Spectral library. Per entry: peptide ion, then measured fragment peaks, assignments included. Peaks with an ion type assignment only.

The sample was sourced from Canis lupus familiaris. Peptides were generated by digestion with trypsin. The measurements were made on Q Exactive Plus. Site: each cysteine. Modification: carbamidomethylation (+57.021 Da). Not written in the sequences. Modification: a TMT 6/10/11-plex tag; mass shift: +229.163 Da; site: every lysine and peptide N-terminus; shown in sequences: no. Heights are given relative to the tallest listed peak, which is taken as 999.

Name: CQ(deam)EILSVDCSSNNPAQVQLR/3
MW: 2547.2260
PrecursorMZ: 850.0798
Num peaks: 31
101.071 157 Q immonium
102.055 158 E immonium
133.043 249 C(cam) immonium
141.102 186 internal PA-CO
158.092 117 y1-NH3
159.113 131 internal SV-CO
169.097 162 internal PA
175.119 603 y1
187.107 135 internal SV
230.170 624 intact tag
271.176 100 y2-NH3
288.203 317 y2
297.154 187 internal PAQ
302.135 112 internal SVD
416.261 354 y3
515.329 300 y4
643.387 304 y5
648.284 787 b3
714.427 178 y6
733.373 115 a4
761.366 790 b4
811.477 999 y7
874.455 538 b5
925.524 190 y8
943.476 350 b6-H2O
961.487 314 b6
1039.560 172 y9
1042.540 145 b7-H2O
1126.595 134 y10
1175.586 192 b8
1213.634 123 y11
Reliability: secure

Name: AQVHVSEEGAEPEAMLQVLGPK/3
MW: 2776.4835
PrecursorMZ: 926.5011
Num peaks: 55
101.071 37 Q immonium
102.055 35 E immonium
110.072 135 H immonium
199.107 70 internal EP-CO
227.102 245 internal EP
230.170 204 intact tag
242.150 92 internal LQ
298.139 439 internal AEP
301.210 35 b1
333.200 232 b4²⁺
341.218 35 internal LQV
376.275 206 y1
382.734 92 b5²⁺
417.244 43 b6-H2O²⁺
426.249 84 b6²⁺
429.180 107 internal PEAM
429.266 104 b2
473.328 550 y2
481.766 69 b7-H2O²⁺
490.771 117 b7²⁺
500.339 58 a3
512.340 37 y3-H2O
528.334 187 b3
530.349 999 y3
542.263 50 internal PEAML
555.294 150 b8²⁺
583.803 340 b9²⁺
619.321 279 b10²⁺
637.396 41 a4
643.433 618 y4
665.392 290 b4
670.326 98 internal PEAMLQ
674.838 57 b11-H2O²⁺
683.843 576 b11²⁺
732.370 62 b12²⁺
742.502 252 y5
764.460 235 b5
796.891 199 b13²⁺
823.400 46 b14-H2O²⁺
832.409 290 b14²⁺
851.495 56 b6
853.534 69 y6-NH3
870.560 164 y6
897.930 132 b15²⁺
954.469 70 b16²⁺
980.537 61 b7
983.645 99 y7
1018.503 68 b17²⁺
1109.577 75 b8
1114.682 45 y8
1166.599 62 b9
1237.637 116 b10
1338.689 48 a11
1366.681 375 b11
1411.813 78 y11
Reliability: secure